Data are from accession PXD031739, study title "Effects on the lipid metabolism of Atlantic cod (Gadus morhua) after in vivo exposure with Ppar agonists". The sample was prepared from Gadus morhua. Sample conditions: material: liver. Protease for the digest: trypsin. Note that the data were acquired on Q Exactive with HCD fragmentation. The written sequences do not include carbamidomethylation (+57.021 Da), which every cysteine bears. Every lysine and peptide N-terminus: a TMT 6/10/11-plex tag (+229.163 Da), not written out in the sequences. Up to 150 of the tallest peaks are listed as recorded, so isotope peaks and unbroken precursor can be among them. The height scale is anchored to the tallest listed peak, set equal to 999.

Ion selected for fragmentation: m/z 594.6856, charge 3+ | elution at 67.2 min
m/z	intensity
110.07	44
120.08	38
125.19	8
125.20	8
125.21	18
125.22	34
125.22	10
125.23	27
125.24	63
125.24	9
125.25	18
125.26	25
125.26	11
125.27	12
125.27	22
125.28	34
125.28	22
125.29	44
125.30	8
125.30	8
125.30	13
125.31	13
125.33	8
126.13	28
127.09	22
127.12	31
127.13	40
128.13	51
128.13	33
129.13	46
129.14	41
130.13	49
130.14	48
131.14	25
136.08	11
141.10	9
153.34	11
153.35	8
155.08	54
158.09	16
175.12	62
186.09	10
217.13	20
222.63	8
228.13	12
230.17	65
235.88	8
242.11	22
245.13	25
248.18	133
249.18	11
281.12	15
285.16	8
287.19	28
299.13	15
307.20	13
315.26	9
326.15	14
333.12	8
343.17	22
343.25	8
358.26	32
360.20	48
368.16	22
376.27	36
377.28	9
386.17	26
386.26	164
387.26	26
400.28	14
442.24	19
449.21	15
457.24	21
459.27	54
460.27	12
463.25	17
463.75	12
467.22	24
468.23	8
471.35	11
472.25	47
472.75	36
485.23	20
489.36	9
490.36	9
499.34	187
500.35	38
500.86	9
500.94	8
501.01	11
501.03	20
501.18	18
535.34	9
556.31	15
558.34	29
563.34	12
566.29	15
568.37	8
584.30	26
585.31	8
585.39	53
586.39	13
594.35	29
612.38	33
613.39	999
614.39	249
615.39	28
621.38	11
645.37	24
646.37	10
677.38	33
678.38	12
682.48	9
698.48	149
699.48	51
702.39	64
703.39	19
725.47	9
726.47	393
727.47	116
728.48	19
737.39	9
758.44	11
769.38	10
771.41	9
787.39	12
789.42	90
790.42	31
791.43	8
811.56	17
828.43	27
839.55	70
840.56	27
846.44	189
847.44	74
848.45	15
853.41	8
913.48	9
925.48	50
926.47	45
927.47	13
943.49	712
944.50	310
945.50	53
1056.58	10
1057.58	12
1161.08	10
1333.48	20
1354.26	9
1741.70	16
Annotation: 175.12 is y1 +R, 360.20 is y3 +GQ, 459.27 is y4 +V, 558.34 is y5 +V, 645.37 is y6 +S, 702.39 is y7 +G, 789.42 is y8 +S, 846.44 is y9 +G, 943.49 is y10 +P, 472.25 is y10(2+), 1056.58 is y11 +L, 287.19 is b1 +G, 386.26 is b2 +V, 499.34 is b3 +I, 613.39 is b4 +N, 726.47 is b5 +I, 839.55 is b6 +L, 158.09 is y1-17, 343.17 is y3-17, 442.24 is y4-17, 771.41 is y8-18, 828.43 is y9-18, 925.48 is y10-18, 926.47 is y10-17, 463.25 is y10-18(2+), 358.26 is a2, 471.35 is a3, 585.39 is a4, 698.48 is a5, 811.56 is a6, 127.09 is int. PG-28, 155.08 is int. PG, 186.09 is int. GQ, 228.13 is int. IN, 242.11 is int. PGS, 285.16 is int. VGQ, 299.13 is int. PGSG, 386.17 is int. PGSGS, 485.23 is int. PGSGSV, 230.17 is intact tag, 126.13 is tag reporter, 127.12 is tag reporter, 127.13 is tag reporter, 128.13 is tag reporter, 128.13 is tag reporter, 129.13 is tag reporter, 129.14 is tag reporter, 130.13 is tag reporter, 130.14 is tag reporter, 131.14 is tag reporter, 387.26 is b2 iso1, 460.27 is y4 iso1, 463.75 is y10-18(2+) iso1, 472.75 is y10(2+) iso1, 500.35 is b3 iso1, 586.39 is a4 iso1, 614.39 is b4 iso1, 615.39 is b4 iso2, 646.37 is y6 iso1, 699.48 is a5 iso1, 703.39 is y7 iso1, 727.47 is b5 iso1, 728.48 is b5 iso2, 790.42 is y8 iso1, 791.43 is y8 iso2, 840.56 is b6 iso1, 847.44 is y9 iso1, 848.45 is y9 iso2, 927.47 is y10-17 iso1, 944.50 is y10 iso1, 945.50 is y10 iso2, 1057.58 is y11 iso1
Candidate: GVINILPGSGSVVGQR (99%)
Calculated monoisotopic mass: 1781.0362 Da
Intensity explained: 80%
Backbone bonds with an ion: 14 of 15
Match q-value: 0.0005
From protein: 10-formyltetrahydrofolate dehydrogenase (aldh1l1, A0A8C5B7S4)
Species: Gadus morhua
Neutral mass: 1781.035 Da